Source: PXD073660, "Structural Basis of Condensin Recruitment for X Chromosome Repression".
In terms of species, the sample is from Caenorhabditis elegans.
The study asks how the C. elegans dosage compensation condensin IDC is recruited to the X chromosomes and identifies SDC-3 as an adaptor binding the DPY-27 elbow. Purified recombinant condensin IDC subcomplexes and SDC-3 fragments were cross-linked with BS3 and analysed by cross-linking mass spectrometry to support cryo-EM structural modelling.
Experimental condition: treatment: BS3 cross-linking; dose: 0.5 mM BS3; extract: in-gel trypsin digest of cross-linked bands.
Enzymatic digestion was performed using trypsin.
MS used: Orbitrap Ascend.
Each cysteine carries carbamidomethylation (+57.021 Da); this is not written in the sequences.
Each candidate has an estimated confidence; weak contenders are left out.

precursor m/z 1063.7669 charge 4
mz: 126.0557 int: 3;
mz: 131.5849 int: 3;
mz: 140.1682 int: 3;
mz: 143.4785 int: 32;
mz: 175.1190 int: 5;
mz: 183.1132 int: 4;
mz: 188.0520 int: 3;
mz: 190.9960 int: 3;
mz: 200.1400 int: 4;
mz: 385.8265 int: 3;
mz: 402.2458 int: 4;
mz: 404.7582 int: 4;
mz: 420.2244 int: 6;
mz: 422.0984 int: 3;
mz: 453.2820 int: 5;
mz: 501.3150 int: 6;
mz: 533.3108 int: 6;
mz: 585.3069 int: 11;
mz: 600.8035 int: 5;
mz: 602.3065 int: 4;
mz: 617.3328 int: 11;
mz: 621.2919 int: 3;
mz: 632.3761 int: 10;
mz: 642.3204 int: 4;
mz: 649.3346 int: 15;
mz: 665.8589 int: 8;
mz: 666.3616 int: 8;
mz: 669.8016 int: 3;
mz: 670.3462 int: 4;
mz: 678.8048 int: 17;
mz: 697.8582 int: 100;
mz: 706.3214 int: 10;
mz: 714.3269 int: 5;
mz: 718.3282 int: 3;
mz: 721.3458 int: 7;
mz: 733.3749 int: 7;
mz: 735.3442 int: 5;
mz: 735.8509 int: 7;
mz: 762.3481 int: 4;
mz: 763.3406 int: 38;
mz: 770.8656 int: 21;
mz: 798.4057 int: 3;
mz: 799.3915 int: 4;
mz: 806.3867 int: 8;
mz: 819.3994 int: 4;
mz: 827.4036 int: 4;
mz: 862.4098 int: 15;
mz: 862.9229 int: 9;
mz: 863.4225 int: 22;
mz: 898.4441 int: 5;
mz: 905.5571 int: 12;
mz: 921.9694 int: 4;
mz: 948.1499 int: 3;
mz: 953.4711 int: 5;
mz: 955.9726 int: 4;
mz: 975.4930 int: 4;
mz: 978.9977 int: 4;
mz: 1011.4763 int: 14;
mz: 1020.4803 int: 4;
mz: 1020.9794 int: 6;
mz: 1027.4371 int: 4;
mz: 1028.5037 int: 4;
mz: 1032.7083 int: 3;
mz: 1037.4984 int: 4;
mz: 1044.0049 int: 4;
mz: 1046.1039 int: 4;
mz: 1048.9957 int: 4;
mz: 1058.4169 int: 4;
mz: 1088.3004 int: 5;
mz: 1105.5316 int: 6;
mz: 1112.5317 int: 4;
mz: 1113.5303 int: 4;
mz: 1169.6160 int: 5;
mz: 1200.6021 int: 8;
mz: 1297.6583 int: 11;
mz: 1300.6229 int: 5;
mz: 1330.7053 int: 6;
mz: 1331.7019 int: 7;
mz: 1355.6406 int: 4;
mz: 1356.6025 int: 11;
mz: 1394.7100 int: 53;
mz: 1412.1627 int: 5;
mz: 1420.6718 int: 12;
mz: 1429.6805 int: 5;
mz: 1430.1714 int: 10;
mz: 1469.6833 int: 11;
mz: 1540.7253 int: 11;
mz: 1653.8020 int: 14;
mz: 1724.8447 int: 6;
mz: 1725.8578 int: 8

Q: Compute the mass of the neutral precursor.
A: 4251.038 Da, where the mass equals 4 times (m/z − 1.00728).

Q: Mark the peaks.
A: 175.1190 [y1]; 706.3214 [y6]; 763.3406 [y7]; 862.4098 [y8]; 975.4930 [y9]; 1200.6021 [y11]; 600.8035 [y11^2]; 1297.6583 [y12]; 649.3346 [y12^2]; 1394.7100 [y13]; 697.8582 [y13^2]; 733.3749 [y14^2]; 1112.5317 [b9]; 621.2919 [b10^2]; 1356.6025 [b11]; 678.8048 [b11^2]; 1469.6833 [b12]; 735.3442 [b12^2]; 1540.7253 [b13]; 770.8656 [b13^2]; 1653.8020 [b14]; 827.4036 [b14^2]; 1724.8447 [b15]; 862.9229 [b15^2]; 898.4441 [b16^2]; 1020.4803 [b18^2]; 1105.5316 [b20^2]; 1429.6805 [b26^2]; 642.3204 [y6-CH4SO]; 798.4057 [y8-CH4SO]; 617.3328 [y12-CH4SO^2]; 1330.7053 [y13-CH4SO]; 665.8589 [y13-CH4SO^2]; 1048.9957 [y20-NH3^2]; 669.8016 [b11-H2O^2]; 762.3481 [b13-NH3^2]; 1011.4763 [b18-H2O^2]; 1420.6718 [b26-H2O^2]; 420.2244 [int PPPQ]; 533.3108 [int PPPQL]; 632.3761 [int PPPQLV]; 666.3616 [y13-CH4SO^2+i]; 735.8509 [b12^2+i]; 1020.9794 [b18^2+i]; 1113.5303 [b9+i]; 1331.7019 [y13-CH4SO+i]; 1430.1714 [b26^2+i]; 1725.8578 [b15+i]

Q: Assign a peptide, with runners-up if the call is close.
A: NEQDVQRELEDIALAADEVAELM(ox)TSAPPPQLVGPSAEM(ox)R
Reliability: 98%

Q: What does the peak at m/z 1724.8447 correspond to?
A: Ion: b15. m/z: 1724.8447. Corresponds to the first 15 residues (NEQDVQRELEDIALA), charge 1+.

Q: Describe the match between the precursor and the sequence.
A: Theory gives m/z 1063.7651; the error is then +1.7 ppm.

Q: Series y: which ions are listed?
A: y1, y6, y7, y8, y9, y11, y12, y13 and y14.